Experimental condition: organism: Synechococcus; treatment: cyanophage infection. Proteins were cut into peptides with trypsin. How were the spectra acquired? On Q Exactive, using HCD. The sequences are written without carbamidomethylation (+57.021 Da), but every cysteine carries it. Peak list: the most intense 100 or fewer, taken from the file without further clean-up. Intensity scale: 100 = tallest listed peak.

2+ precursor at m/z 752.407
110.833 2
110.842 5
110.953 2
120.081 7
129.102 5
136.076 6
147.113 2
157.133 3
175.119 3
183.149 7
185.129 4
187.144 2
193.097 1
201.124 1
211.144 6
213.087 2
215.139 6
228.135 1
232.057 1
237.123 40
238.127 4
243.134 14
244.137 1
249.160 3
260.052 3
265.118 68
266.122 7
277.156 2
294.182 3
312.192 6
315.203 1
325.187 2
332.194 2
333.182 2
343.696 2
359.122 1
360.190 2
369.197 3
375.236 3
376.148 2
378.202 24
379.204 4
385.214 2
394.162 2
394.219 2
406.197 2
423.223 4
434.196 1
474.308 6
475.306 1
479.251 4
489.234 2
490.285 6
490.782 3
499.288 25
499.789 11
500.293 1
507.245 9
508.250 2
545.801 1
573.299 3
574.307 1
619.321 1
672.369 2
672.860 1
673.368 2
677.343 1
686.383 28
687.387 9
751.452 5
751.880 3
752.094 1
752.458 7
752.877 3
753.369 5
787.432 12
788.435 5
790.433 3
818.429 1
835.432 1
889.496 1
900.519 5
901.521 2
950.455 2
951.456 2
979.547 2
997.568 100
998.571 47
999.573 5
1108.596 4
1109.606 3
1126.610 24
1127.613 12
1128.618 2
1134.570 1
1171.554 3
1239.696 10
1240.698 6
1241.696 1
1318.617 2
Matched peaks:
- y1, 175.12
- y3, 375.24
- y4, 474.31
- y6, 686.38
- y6++, 343.70
- y7, 787.43
- y7++, 394.22
- y8, 900.52
- y9, 997.57
- y9++, 499.29
- y10, 1126.61
- y11, 1239.70
- b2, 265.12
- b3, 378.20
- b4, 507.25
- b7, 818.43
- y7-H2O++, 385.21
- y9-H2O++, 490.29
- y10-H2O, 1108.60
- b3-H2O, 360.19
- b4-H2O, 489.23
- a2, 237.12
- a4, 479.25
- a7, 790.43
- int PL-CO, 183.15
- int LT-CO, 187.14
- int VT, 201.12
- int PL, 211.14
- int PD, 213.09
- int LT, 215.14
- int IE, 243.13
- int YI-CO, 249.16
- int YI, 277.16
- int PLT-H2O, 294.18
- int PLT, 312.19
- int YIE, 406.20
- imm Y, 136.08
- a2 13C, 238.13
- int IE 13C, 244.14
- b2 13C, 266.12
- b3 13C, 379.20
- y9-H2O++ 13C, 490.78
- y9++ 13C, 499.79
- y9++ 13C2, 500.29
- b4 13C, 508.25
- y6 13C, 687.39
- y7 13C, 788.44
- y8 13C, 901.52
- y9 13C, 998.57
- y9 13C2, 999.57
- y10-H2O 13C, 1109.61
- y10 13C, 1127.61
- y10 13C2, 1128.62
- y11 13C, 1240.70
- y11 13C2, 1241.70
Proposed sequence: TYIEPLTPDVVTR - 0.99
Modifications: none
Calculated monoisotopic mass: 1502.7981 Da
Intensity explained: 84%
Cleavages seen: 9 of 12
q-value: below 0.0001